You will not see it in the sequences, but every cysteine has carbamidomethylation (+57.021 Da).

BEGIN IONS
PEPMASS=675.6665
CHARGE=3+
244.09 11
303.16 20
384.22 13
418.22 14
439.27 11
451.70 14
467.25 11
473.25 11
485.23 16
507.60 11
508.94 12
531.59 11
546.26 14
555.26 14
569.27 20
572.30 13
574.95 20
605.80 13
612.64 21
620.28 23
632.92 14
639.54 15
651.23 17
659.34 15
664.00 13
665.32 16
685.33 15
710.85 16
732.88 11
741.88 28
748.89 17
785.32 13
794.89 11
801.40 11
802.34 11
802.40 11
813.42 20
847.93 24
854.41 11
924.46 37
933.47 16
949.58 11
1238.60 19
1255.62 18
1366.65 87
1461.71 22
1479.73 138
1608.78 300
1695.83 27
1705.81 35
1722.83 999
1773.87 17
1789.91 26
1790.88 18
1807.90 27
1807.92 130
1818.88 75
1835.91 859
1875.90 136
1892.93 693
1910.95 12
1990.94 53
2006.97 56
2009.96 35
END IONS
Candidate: KINESTQNWHQLENIGN - very strong
Modifications: none
Elemental formula: C86H133N27O30
Theoretical neutral mass: 2023.9712 Da
Mass error: +3.2 ppm
Bonds covered: 10 of 16
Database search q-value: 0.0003
Precursor neutral mass: 2023.978 Da
Specificity: one end was not made by the enzyme
Assignments: 244.09 = internal-NE, 303.16 = y3, 467.25 = b4-H2O, 546.26 = y5, 572.30 = b5, 659.34 = y6, 801.40 = b7, 802.40 = b7 M+1, 924.46 = y8, 1238.60 = b10, 1366.65 = b11, 1461.71 = b12-H2O, 1479.73 = b12, 1608.78 = b13, 1705.81 = b14-NH3, 1722.83 = b14, 1807.92 = a15, 1818.88 = b15-NH3, 1835.91 = b15, 1875.90 = b16-NH3, 1892.93 = b16

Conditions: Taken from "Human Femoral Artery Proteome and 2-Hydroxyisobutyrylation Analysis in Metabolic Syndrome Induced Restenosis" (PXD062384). Organism: Homo sapiens. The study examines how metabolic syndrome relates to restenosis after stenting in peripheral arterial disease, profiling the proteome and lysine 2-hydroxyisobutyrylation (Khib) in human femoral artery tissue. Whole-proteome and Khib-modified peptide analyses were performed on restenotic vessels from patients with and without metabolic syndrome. Peptides were produced with trypsin as the protease. For these measurements the instrument was timsTOF Pro. Charge deconvolution was applied to those fragments whose charge was readable.